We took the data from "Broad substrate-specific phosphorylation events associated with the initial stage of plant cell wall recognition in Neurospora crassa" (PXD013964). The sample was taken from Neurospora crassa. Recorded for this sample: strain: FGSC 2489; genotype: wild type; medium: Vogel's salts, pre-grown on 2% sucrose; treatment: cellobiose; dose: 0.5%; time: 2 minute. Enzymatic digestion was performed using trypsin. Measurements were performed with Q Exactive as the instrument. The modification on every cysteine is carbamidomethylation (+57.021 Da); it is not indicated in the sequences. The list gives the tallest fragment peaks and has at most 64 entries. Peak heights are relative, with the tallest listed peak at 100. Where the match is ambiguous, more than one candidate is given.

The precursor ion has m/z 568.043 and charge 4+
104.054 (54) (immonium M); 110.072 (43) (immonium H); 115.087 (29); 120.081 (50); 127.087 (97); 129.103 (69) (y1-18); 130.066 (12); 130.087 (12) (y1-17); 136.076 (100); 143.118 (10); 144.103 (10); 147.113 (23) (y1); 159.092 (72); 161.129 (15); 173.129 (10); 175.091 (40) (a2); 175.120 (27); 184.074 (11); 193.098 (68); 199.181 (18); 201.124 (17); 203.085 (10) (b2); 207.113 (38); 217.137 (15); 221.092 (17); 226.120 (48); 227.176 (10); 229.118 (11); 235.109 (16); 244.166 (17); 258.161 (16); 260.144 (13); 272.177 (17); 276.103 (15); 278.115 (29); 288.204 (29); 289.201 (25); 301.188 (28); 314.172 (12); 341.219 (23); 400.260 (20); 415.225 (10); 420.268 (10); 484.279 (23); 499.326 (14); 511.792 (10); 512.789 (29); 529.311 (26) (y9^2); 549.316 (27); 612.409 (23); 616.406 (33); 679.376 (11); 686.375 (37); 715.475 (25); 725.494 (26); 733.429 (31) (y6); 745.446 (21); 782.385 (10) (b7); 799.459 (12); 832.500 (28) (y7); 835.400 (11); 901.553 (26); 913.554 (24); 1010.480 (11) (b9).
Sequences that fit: {"AMLEHSLVESDPQVAE[+14.0157]IMKK": 0.20, "AMLEHSLVESDPQVAEIMK[+14.0157]K": 0.15}
Localization is not certain.